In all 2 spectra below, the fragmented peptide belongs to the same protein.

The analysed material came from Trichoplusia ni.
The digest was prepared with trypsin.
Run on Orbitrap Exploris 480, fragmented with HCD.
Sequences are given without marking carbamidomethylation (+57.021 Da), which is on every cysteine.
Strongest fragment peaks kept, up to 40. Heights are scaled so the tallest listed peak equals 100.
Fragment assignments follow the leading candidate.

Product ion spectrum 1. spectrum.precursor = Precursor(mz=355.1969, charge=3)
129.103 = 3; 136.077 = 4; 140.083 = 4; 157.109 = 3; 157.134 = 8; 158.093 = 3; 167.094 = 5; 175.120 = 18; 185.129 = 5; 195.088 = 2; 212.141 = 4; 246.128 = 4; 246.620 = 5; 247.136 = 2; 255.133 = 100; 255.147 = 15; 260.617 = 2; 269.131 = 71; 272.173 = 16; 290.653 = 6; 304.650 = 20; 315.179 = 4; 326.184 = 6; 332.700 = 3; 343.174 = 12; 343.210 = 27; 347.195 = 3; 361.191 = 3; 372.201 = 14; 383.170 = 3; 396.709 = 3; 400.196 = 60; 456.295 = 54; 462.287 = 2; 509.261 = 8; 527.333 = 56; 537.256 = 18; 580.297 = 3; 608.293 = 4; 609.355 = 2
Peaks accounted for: 157.11 = y1-H2O; 157.13 = int. AL-CO; 158.09 = y1-NH3; 167.09 = int. GH-CO; 175.12 = y1; 185.13 = int. AL; 195.09 = int. GH; 255.15 = y2-NH3; 260.62 = b5-NH3++; 269.13 = b5++; 272.17 = y2; 304.65 = b6++; 315.18 = a3; 326.18 = y3-NH3; 332.70 = y6++; 343.17 = b3; 343.21 = y3; 361.19 = b7++; 372.20 = a4; 383.17 = b4-NH3; 396.71 = b8++; 400.20 = b4; 456.30 = y4; 509.26 = a5; 527.33 = y5; 537.26 = b5; 580.30 = a6; 608.29 = b6
Sequences that fit: {"RGEGHALAPR": "high"}

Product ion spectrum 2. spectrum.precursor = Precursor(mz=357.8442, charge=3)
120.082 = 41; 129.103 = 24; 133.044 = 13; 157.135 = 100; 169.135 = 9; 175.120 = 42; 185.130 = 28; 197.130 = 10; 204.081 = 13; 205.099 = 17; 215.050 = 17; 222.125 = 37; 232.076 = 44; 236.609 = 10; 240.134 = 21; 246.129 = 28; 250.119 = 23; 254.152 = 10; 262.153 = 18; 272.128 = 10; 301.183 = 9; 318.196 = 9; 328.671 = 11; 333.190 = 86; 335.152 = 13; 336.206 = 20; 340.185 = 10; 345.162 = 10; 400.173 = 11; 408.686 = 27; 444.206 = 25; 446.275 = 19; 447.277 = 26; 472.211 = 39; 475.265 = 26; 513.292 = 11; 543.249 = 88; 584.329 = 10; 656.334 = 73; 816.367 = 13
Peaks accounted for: 133.04 = imm(C(cam)); 157.14 = a2; 175.12 = y1; 185.13 = b2; 204.08 = int. AC-CO; 232.08 = int. AC; 236.61 = y3++; 272.13 = y4++; 328.67 = y5++; 335.15 = y2; 345.16 = int. LAC; 400.17 = y6-NH3++; 408.69 = y6++; 444.21 = y7++; 472.21 = y3; 543.25 = y4; 656.33 = y5; 816.37 = y6
Sequences that fit: {"ALACLAHCR": "high"}

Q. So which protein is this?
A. Calsyntenin-1 (LOC113495942, A0A7E5VQW4).

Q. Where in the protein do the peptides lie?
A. ALACLAHCR (529-537), RGEGHALAPR (799-808).

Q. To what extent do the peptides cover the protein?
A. The sequence coverage is 19 of 967 residues, equal to 2%.